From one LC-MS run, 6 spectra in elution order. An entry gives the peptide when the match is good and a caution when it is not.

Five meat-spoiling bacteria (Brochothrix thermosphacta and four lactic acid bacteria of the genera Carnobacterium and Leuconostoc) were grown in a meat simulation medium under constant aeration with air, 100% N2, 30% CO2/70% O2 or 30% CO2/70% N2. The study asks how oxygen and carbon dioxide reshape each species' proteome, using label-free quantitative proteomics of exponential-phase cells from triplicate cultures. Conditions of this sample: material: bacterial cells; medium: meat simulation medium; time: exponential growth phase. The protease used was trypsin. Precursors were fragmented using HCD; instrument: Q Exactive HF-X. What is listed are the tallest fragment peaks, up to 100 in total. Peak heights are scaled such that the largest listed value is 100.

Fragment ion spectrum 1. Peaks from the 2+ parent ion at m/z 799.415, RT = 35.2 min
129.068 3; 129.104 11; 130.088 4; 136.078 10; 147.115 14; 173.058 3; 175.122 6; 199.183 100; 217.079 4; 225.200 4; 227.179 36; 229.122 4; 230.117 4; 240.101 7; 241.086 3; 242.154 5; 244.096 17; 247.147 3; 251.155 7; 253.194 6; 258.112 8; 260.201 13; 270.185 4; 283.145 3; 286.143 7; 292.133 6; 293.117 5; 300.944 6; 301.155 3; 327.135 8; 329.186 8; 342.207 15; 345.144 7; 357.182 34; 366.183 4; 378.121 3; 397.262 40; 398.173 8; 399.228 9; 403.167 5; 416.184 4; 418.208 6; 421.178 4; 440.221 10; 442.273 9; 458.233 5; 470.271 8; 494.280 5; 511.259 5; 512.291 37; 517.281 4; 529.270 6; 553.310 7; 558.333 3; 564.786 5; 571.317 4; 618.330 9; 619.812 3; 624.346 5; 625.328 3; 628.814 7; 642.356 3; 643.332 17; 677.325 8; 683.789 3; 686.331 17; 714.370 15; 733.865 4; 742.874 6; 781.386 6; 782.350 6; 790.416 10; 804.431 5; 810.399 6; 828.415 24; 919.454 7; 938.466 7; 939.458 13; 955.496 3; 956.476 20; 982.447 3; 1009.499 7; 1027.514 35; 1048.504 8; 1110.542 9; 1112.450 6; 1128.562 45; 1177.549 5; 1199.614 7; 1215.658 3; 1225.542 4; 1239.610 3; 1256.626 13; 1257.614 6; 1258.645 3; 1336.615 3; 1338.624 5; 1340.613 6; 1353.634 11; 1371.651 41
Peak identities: 199.18 -> a2; 1128.56 -> y10; 1371.65 -> y13; 397.26 -> y3; 512.29 -> y4; 227.18 -> b2; 1027.51 -> y9; 357.18 -> IDGA internal; 828.42 -> y7; 956.48 -> y8; 643.33 -> y5; 244.10 -> DGA internal; 686.33 -> y13^2+; 714.37 -> y6; 342.21 -> b3; 147.12 -> y1; 1256.63 -> y12; 260.20 -> y2; 939.46 -> y8-17; 1353.63 -> y13-18; 129.10 -> y1-18; 790.42 -> precursor-18^2+; 442.27 -> a5; 399.23 -> b4; 1110.54 -> y10-18; 470.27 -> b5; 677.33 -> y13-18^2+; 938.47 -> b10-17; 251.16 -> HI internal; 553.31 -> b6-18; 345.14 -> DGAT internal; 628.81 -> y12^2+; 286.14 -> IDG internal; 742.87 -> y14^2+; 1338.62 -> b13; 624.35 -> b7-18; 494.28 -> y4-18; 564.79 -> y10^2+; 130.09 -> y1-17; 571.32 -> b6; 733.87 -> y14-18^2+; 230.12 -> GAT internal; 229.12 -> ID internal; 366.18 -> N[Deamidated]HI internal; 129.07 -> GA internal; 619.81 -> y12-18^2+; 642.36 -> b7; 173.06 -> DG internal; 301.16 -> TAQ internal; 283.15 -> TAQ-18 internal; 955.50 -> b10
Top candidate: IIDGATAQNAMN[Deamidated]HIK
Chance of being right: 99%
Elemental formula: C67H112N20O23S
Matched intensity: 73%
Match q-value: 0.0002

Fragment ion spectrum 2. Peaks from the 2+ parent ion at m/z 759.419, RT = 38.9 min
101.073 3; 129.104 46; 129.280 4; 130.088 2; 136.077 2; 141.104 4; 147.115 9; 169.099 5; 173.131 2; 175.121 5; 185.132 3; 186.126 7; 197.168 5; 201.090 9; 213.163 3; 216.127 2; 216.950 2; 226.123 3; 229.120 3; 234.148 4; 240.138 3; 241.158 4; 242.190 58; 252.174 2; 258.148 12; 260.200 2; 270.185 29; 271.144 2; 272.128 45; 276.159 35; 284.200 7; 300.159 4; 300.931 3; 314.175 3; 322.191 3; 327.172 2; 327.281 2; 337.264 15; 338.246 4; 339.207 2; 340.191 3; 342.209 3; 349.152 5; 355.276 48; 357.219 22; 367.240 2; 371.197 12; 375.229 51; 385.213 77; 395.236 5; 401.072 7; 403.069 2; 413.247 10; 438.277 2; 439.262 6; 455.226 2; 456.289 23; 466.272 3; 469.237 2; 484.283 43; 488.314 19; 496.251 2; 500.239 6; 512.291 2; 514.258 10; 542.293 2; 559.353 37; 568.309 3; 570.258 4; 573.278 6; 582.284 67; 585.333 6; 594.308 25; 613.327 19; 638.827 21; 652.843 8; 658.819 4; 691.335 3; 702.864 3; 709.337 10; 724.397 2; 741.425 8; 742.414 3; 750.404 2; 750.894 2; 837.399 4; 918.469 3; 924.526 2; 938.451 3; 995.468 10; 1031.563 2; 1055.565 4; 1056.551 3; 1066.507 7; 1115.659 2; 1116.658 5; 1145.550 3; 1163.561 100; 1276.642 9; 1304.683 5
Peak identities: 1163.56 -> y11; 582.28 -> y11^2+; 242.19 -> b2; 355.28 -> b3; 594.31 -> y5; 638.83 -> y12^2+; 337.26 -> b3-18; 709.34 -> y6; 995.47 -> y9; 1276.64 -> y12; 1066.51 -> y10; 573.28 -> y11-18^2+; 175.12 -> y1; 837.40 -> y7; 338.25 -> b3-17; 570.26 -> PAGTQN[Deamidated] internal; 1145.55 -> y11-18; 101.07 -> immonium Q; 322.19 -> y2; 938.45 -> y8; 226.12 -> PAG internal; 924.53 -> b9; 327.17 -> PAGT internal; 339.21 -> IPAG internal; 327.28 -> a3
Top candidate: LKIPAGTQN[Deamidated]GTNFR
Chance of being right: 99%
Elemental formula: C66H108N20O21
Matched intensity: 37%
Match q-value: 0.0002
From protein: Chaperone protein DnaJ (dnaJ, A0A1D2LEQ7)
Position in protein: 238-251

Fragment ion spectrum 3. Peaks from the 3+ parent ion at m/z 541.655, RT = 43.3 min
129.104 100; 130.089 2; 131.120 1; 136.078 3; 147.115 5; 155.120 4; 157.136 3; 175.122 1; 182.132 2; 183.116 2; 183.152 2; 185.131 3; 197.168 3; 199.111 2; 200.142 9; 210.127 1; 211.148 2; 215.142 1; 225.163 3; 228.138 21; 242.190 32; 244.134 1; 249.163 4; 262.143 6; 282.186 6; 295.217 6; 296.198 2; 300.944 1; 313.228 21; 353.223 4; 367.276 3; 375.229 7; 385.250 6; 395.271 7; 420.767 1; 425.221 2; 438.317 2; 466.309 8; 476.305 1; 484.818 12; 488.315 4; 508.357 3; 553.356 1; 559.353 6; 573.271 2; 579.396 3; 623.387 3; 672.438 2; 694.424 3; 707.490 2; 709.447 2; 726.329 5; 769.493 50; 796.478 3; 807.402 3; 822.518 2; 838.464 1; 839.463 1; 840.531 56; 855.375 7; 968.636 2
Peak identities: 129.10 -> y1-18; 242.19 -> y2-18; 147.12 -> y1; 185.13 -> b2; 796.48 -> y8; 157.14 -> a2; 130.09 -> y1-17; 709.45 -> y7; 553.36 -> y5
Top candidate: IAGVGTGGTISGVGHVLK
Chance of being right: 85%
Elemental formula: C71H123N21O22
Matched intensity: 32%
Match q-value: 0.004
From protein: Cysteine synthase (cysK, A0A2X0PVX8)
Position in protein: 174-191
Cleavage: one end was not made by the enzyme

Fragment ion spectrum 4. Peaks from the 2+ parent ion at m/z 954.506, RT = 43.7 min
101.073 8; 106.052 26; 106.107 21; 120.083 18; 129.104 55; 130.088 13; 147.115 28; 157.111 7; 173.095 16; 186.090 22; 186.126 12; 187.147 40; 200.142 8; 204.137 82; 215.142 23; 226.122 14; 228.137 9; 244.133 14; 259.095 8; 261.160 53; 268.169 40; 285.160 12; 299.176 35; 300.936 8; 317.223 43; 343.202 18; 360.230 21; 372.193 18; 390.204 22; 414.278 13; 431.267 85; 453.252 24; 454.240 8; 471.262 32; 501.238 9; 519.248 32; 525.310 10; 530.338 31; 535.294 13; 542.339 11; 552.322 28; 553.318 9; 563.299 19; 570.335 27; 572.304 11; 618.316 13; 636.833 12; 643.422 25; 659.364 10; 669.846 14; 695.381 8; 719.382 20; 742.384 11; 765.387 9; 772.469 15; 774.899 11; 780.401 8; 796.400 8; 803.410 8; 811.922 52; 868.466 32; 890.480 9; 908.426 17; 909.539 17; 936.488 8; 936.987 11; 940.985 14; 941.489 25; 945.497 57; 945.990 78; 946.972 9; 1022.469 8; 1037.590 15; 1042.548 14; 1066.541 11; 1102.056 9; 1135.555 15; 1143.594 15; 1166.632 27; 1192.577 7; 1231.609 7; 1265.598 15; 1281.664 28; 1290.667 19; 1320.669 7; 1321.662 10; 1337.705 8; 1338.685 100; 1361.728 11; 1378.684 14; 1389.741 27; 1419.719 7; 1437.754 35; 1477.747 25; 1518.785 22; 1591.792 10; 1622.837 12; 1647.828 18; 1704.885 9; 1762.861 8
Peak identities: 1338.69 -> y12; 431.27 -> y4; 204.14 -> y2; 945.99 -> precursor-17^2+; 945.50 -> precursor-18^2+; 129.10 -> y1-18; 811.92 -> y15^2+; 317.22 -> y3; 187.15 -> TI-28 internal; 268.17 -> b3-18; 1437.75 -> y13; 299.18 -> IGQ internal; 868.47 -> y16^2+; 471.26 -> b5; 530.34 -> y5; 1281.66 -> y11; 147.12 -> y1; 552.32 -> b6-18; 1166.63 -> y10; 570.34 -> b6; 643.42 -> y6; 1477.75 -> b14; 453.25 -> b5-18; 215.14 -> TI internal; 186.09 -> GQ internal; 719.38 -> y13^2+; 343.20 -> b4; 173.10 -> b2; 772.47 -> y7; 1265.60 -> b12; 1037.59 -> y9; 1378.68 -> b13; 669.85 -> y12^2+; 130.09 -> y1-17; 285.16 -> GQV internal; 1622.84 -> y15; 186.13 -> y2-18; 742.38 -> b8; 774.90 -> y14-17^2+; 542.34 -> a6; 1591.79 -> b15; 1321.66 -> y12-17; 1704.89 -> b16; 228.14 -> QV internal; 200.14 -> QV-28 internal; 101.07 -> immonium Q; 803.41 -> y15-17^2+; 454.24 -> b5-17; 796.40 -> b15^2+; 1320.67 -> y12-18
Top candidate: ATIGQVGN[Deamidated]EQHELVNIGK
Chance of being right: 99%
Elemental formula: C81H134N24O29
Matched intensity: 65%
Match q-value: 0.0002
From protein: Large ribosomal subunit protein uL2 (rplB, A0A1D2JV97)
Position in protein: 191-208

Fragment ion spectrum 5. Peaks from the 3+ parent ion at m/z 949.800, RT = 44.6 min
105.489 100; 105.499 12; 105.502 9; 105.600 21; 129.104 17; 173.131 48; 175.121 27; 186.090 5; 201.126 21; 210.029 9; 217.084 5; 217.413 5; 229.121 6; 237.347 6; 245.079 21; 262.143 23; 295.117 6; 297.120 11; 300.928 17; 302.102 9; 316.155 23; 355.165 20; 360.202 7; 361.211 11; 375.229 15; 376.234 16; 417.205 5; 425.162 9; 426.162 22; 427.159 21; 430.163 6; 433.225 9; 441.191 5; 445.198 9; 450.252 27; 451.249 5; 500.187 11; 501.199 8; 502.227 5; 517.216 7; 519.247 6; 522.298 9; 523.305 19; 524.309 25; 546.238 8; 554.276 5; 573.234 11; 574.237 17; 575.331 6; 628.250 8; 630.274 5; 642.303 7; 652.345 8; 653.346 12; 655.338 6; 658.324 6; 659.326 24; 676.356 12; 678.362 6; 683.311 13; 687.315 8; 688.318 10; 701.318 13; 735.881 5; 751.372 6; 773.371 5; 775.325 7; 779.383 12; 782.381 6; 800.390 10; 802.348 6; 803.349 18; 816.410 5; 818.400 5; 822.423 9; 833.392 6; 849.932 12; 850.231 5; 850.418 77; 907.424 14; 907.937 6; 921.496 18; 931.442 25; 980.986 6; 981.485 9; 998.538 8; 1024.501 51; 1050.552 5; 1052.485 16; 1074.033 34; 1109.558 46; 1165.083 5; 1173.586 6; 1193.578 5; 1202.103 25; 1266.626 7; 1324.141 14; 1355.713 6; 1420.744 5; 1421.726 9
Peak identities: 1024.50 -> y19^2+; 173.13 -> a2; 1109.56 -> y21^2+; 1074.03 -> y20^2+; 1202.10 -> y23^2+; 316.16 -> b3; 262.14 -> y2; 201.13 -> b2; 1324.14 -> y25^2+; 701.32 -> b7; 683.31 -> b7-18; 849.93 -> y16^2+; 361.21 -> y3; 800.39 -> b8; 981.49 -> y18^2+ M+1; 302.10 -> DEG internal; 445.20 -> b4; 1266.63 -> y24^2+; 980.99 -> y18^2+; 1173.59 -> y22^2+; 678.36 -> y13^2+; 782.38 -> b8-18; 1355.71 -> y13; 430.16 -> DEGQ internal; 1165.08 -> y22-17^2+; 502.23 -> b5; 1193.58 -> y23-17^2+; 417.21 -> a4; 630.27 -> b6; 735.88 -> y14^2+
Top candidate: SLDEGQAVSFDVEDGQRGP[Oxidation]QAANVVKD
Chance of being right: 45%

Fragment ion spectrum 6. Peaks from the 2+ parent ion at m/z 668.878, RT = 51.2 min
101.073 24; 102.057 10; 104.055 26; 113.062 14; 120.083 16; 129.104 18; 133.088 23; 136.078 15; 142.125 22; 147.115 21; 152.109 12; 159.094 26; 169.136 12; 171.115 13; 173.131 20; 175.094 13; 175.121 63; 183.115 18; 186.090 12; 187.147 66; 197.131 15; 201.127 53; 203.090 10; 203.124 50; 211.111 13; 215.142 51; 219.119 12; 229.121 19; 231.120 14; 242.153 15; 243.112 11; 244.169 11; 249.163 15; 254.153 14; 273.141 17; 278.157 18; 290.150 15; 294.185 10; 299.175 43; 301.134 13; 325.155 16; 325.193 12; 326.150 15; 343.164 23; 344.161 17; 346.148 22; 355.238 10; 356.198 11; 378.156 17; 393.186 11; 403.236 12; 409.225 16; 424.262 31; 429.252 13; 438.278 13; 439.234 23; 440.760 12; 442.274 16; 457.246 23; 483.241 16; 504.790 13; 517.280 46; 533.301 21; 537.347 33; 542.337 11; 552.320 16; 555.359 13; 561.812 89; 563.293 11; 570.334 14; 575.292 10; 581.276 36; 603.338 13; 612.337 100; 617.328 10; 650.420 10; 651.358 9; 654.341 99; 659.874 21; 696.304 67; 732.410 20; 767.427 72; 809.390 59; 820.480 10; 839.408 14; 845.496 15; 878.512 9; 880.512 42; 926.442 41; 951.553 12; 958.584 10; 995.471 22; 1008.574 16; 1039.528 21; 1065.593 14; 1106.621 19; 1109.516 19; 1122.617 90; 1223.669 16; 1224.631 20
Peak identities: 612.34 -> y12^2+; 654.34 -> y5; 1122.62 -> y11; 561.81 -> y11^2+; 767.43 -> y6; 187.15 -> a2; 175.12 -> y1; 201.13 -> ID-28 internal; 215.14 -> b2; 517.28 -> y4; 299.18 -> GGAL internal; 880.51 -> y7; 457.25 -> b6; 439.23 -> b6-18; 343.16 -> NID internal; 659.87 -> precursor-18^2+; 533.30 -> y10^2+; 229.12 -> ID internal; 1223.67 -> y12; 1008.57 -> y9; 552.32 -> b7-18; 242.15 -> GAL internal; 290.15 -> y2; 197.13 -> b2-18; 254.15 -> b3-18; 570.33 -> b7; 1065.59 -> y10; 429.25 -> a6; 504.79 -> y9^2+; 951.55 -> y8; 403.24 -> y3; 186.09 -> GGA internal; 440.76 -> y7^2+; 244.17 -> a3; 542.34 -> a7; 243.11 -> GGGA internal; 355.24 -> GALL internal; 820.48 -> b9
Top candidate: LTGGGALLHNIDR
Chance of being right: 99%
Elemental formula: C57H97N19O18
Matched intensity: 51%
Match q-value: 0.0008
From protein: Cell shape-determining protein MreB (mreB, A0A1D2KDI7)
Position in protein: 285-297
Cleavage: one end was not made by the enzyme